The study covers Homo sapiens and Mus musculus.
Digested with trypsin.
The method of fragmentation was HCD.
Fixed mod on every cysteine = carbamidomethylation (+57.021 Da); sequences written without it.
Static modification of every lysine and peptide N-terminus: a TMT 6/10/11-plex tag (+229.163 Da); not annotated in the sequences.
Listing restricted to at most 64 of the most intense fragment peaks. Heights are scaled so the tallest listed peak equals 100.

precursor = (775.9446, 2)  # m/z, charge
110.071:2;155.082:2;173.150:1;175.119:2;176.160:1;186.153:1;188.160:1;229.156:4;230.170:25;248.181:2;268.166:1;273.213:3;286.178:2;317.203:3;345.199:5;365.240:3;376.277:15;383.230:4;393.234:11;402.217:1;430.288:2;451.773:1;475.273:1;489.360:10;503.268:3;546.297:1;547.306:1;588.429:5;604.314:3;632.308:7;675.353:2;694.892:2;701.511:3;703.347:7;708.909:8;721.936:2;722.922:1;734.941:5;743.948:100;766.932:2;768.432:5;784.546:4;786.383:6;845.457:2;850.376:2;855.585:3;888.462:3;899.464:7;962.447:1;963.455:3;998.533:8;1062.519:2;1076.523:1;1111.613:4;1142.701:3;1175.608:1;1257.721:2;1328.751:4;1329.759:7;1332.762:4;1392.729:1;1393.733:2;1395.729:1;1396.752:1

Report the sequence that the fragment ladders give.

The precursor at m/z 775.9446, charge 2+, has a neutral mass of 1549.875 Da.

y series, C-terminal end first, starting from the mass of water plus a proton (19.018):
y1 376.277: +357.259 = K(+229.16)
y2 489.360: +113.083 = L/I
y3 588.429: +99.069 = V
y4 701.511: +113.082 = L/I
Taking the last y ion from MH+ leaves 849.37 = an open gap

b ions in order from the N-terminus, measured from a proton (1.007):
b1 345.199: +344.192 = D with the terminal +229.16
b2 402.217: +57.018 = G
b3 503.268: +101.051 = T
b4 632.308: +129.040 = E
b5 703.347: +71.039 = A
b6 850.376: +147.029 = M(+15.99)
b7 963.455: +113.079 = L/I
b8 1062.519: +99.064 = V
b9 1175.608: +113.089 = L/I
Interval from the last b ion to the full peptide (MH+ less H2O): 357.26 = K(+229.16)

Peptide: DGTEAM[+15.9949]LVLK | calculated mass: 1549.879 Da. The steps do not tell L from I, so the letters chosen there are not shown by the ladders.

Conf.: high
Fragment matches: parent-CH4SO++ = 743.95, whole tag = 230.17, y1 = 376.28, y2 = 489.36, b8-CH4SO = 998.53, b7-CH4SO = 899.46, b5 = 703.35, b4 = 632.31, b6-CH4SO = 786.38, y3 = 588.43, b1 = 345.20, y5-CH4SO = 784.55, b9-CH4SO = 1111.61, y4 = 701.51, y9-CH4SO = 1142.70, y6-CH4SO = 855.59, b7 = 963.46, a4 = 604.31, b3 = 503.27, a1 = 317.20, b6 = 850.38, a5 = 675.35, parent-H2O++ = 766.93, b8 = 1062.52, b9 = 1175.61, b2 = 402.22, a3 = 475.27